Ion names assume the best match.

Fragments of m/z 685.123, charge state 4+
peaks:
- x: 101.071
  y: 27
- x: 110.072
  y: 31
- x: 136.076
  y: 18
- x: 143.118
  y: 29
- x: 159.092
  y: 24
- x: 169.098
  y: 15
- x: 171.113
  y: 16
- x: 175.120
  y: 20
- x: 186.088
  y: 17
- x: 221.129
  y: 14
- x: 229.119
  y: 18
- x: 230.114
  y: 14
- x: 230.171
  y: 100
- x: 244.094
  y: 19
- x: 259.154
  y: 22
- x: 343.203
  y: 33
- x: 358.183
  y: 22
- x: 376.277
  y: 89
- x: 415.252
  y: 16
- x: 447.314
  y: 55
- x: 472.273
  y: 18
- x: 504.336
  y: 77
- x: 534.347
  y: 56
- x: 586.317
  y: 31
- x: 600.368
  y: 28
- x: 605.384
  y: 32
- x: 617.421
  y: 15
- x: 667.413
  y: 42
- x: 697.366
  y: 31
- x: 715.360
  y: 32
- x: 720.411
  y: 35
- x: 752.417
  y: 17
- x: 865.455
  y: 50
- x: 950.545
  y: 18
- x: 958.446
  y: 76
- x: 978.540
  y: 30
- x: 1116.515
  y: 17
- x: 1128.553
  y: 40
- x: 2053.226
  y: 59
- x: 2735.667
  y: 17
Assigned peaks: 376.277 y1 +K[TMT6plex], 447.314 y2 +A, 534.347 y3 +S, 605.384 y4 +A, 720.411 y5 +D, 697.366 b7, 865.455 b9 +PA, 978.540 b10 +I, 950.545 a10, 230.114 int(ASA), 244.094 int(EGG), 101.071 Q immonium, 230.171 tag ion
Candidates, best first:
#1 SPRPTSAPAITQGQVAEGGVLDASAK[TMT6plex] (strong)
Modified residues: a TMT 6/10/11-plex tag on K26
Intensity explained: 42%
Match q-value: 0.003
Source protein: Protein 4.1 (EPB41, P11171)
Protein positions: 555-580
Protein's organism: Homo sapiens
Residues the ladder does not order: S1-A7, P8-A9, T11-L21

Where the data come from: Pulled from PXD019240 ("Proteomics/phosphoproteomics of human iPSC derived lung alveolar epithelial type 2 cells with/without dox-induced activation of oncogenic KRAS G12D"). The specimen is from Homo sapiens. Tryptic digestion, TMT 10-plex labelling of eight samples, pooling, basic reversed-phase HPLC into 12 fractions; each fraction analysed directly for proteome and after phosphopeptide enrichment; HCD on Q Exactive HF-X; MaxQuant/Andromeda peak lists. Recorded for this sample: strain: iPSC line with NKX2-1 GFP and SFTPC tdTomato reporters; material: iPSC-derived alveolar epithelial type 2 cells; genotype: doxycycline-inducible KRAS G12D in AAVS1; extract: whole proteome; tmt mix: doxycycline vs vehicle. Protein cleavage by trypsin. Data were collected on Q Exactive HF-X. Fragment m/z values are singly charged equivalents where a charge could be assigned, and as recorded otherwise.